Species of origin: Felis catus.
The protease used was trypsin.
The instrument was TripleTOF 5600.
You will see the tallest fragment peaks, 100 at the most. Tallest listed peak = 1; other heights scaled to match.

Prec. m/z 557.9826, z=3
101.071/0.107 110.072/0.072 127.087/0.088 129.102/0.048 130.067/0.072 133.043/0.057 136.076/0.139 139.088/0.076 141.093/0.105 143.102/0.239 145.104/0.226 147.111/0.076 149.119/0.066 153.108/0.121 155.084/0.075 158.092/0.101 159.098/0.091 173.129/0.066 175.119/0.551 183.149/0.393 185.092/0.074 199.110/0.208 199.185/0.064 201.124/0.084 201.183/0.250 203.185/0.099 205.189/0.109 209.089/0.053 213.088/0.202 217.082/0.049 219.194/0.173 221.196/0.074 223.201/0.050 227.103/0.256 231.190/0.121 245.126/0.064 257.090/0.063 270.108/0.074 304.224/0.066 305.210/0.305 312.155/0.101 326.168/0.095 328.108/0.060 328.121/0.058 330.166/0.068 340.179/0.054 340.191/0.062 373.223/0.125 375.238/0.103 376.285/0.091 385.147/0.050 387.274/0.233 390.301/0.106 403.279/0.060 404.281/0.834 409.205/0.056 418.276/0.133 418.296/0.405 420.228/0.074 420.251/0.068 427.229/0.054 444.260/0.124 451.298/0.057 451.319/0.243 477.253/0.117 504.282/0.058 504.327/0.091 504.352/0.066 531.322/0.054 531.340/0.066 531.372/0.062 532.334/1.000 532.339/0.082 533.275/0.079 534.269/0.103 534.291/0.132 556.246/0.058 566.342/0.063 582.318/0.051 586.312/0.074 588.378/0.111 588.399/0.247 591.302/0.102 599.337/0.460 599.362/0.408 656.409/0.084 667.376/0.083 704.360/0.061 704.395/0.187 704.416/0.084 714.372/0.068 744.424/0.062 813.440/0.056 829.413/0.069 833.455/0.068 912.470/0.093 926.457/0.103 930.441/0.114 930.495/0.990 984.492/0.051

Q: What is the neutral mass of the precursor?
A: A neutral mass of 1670.926 Da follows from (m/z − 1.00728) × 3.

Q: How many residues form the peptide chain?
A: Residues: 12.

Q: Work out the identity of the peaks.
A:
175.119	y1
375.238	y3
504.282	y4
591.302	y5
704.395	y6
930.495	y8
404.281	b1
532.339	b2
158.092	y1-NH3
245.126	y2-NH3
912.470	y8-H2O
376.285	a1
504.352	a2
312.155	internal ELS-H2O
330.166	internal ELS
101.071	imm. Q

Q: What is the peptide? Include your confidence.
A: (+304.21)-VQPIPELSELSR
Reliability: probable
Alternatives: none